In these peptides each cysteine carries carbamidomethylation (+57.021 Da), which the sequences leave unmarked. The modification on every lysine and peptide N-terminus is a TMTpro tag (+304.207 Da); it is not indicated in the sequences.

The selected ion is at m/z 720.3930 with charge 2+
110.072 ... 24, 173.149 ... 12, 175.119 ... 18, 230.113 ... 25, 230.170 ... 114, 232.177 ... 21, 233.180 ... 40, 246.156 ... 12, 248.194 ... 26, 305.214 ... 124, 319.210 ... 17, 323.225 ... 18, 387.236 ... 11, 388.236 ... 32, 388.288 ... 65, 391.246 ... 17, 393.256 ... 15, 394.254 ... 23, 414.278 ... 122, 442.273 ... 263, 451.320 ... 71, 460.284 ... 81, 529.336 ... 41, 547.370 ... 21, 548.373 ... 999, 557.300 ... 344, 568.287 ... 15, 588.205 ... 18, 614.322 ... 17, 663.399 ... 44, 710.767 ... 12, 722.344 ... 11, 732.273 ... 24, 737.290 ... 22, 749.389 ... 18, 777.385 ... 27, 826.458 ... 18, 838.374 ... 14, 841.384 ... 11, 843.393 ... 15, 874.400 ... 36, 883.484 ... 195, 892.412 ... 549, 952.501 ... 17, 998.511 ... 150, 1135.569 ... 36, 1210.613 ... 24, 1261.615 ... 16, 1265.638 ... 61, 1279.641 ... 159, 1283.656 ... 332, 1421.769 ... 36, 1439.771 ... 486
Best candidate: HN(+0.98)GYDPK [99%]
Modified residues: deamidation on N2
Chemical formula: C52[13C]14H100N12[15N]4O19
Monoisotopic mass: 1438.7702 Da
Error: +0.9 ppm
Explained intensity: 71%
Cleavages seen: 6 of 6
Source protein: Creatine kinase S-type, mitochondrial (CKMT2, A0A9F2N2V7)
Taxon: Python bivittatus
Neutral mass: 1438.771 Da
Fragment annotation:
451.320	y1
548.373	y2
663.399	y3
826.458	y4
883.484	y5
998.511	y6
442.273	b1
557.300	b2
614.322	b3
777.385	b4
892.412	b5
874.400	b5-H2O
414.278	a1
749.389	a4
1439.771	precursor
110.072	imm. H
305.214	intact tag

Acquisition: Taxonomy: Python bivittatus. Experimental condition: material: heart ventricle tissue; mixed: pooled feeding timepoints (TMT multiplex). Cleaved with trypsin. The mass spectrometer was Q Exactive HF-X. Note that fragments of known charge are reported as if singly charged.